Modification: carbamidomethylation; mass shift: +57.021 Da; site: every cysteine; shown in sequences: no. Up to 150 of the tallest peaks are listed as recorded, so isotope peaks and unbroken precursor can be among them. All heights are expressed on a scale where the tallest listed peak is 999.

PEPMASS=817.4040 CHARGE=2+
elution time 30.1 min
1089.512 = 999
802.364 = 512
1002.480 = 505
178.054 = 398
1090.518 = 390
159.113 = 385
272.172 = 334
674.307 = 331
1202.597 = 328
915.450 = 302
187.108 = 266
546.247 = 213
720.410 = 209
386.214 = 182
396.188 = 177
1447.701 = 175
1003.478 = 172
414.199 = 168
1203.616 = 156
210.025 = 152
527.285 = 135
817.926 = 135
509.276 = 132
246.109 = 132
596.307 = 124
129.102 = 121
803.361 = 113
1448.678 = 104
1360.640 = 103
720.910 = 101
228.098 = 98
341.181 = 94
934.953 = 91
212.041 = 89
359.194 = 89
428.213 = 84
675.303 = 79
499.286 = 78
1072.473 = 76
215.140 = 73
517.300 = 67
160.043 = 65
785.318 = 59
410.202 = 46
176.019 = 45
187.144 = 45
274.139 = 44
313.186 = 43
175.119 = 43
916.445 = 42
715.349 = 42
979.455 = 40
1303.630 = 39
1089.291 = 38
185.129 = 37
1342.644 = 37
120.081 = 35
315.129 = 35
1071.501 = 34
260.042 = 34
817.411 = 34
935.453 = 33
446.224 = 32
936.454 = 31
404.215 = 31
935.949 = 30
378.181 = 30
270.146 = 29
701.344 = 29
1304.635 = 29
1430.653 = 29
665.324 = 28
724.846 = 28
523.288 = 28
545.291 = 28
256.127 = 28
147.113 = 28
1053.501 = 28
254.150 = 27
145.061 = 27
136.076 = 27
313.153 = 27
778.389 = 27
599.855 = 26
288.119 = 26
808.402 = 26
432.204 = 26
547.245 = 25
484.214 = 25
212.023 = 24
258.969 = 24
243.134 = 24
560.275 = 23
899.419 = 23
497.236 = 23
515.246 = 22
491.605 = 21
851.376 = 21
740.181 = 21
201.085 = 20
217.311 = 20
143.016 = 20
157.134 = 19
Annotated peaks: 145.061 is internal SG | 159.113 is a2 | 175.119 is y1 | 187.108 is b2 | 187.144 is internal TL-CO | 215.140 is internal TL | 228.098 is internal SGT-H2O | 246.109 is internal SGT | 256.127 is b3-H2O | 272.172 is y2 | 274.139 is b3 | 313.153 is b4-H2O | 359.194 is internal SGTL | 386.214 is y3 | 404.215 is a5 | 414.199 is b5-H2O | 432.204 is b5 | 517.300 is a6 | 527.285 is b6-H2O | 545.291 is b6 | 546.247 is y4 | 674.307 is y5 | 701.344 is b8-H2O | 715.349 is y13-H2O++ | 802.364 is y6 | 803.361 is y6 isotope | 808.402 is parent-H2O++ | 915.450 is y7 | 1002.480 is y8 | 1003.478 is y8 isotope | 1071.501 is y9-H2O | 1072.473 is y9-NH3 | 1089.512 is y9 | 1090.518 is y9 isotope | 1202.597 is y10 | 1303.630 is y11 | 1304.635 is y11 isotope | 1342.644 is y12-H2O | 1447.701 is y13
Candidate sequences:
* SVSGTLSSLQQCNPR: 99%
Mods: only the fixed ones | Formula: C65H112N22O25S | Calculated monoisotopic mass: 1632.7890 Da | Bonds covered: 13 of 14 | Protein match: TOM1-like protein 2 (TOM1L2, Q6ZVM7) | Protein's organism: Homo sapiens | Residues whose order the peaks leave open: S1-V2

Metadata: Species sampled: Homo sapiens. Sample conditions: strain: HUVEC; material: endothelial cell lysate immunoprecipitate; treatment: VEGF; time: 60 min; extract: control IP (mouse IgG); method: nanoLC-MS/MS Q Exactive, label-free DDA. Fragmentation by HCD.